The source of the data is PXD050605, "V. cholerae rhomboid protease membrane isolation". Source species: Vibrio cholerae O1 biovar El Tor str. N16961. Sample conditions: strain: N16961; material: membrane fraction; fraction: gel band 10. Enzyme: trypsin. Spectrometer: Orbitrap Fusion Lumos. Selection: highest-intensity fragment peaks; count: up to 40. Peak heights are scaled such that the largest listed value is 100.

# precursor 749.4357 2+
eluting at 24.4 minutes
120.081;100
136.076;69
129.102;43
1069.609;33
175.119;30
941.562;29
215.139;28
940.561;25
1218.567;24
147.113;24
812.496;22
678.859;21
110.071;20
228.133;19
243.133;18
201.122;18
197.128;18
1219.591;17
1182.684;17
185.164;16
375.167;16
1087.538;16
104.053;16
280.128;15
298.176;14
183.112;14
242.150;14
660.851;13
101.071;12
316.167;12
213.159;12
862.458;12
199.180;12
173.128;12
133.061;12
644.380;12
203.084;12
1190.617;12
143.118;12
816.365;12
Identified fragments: 175.119 = y1 +R | 1069.609 = y10 | 1182.684 = y11 +L | 298.176 = b3-H2O
Assignment: TTLLNTLAGVLEPR
Estimated probability: 60%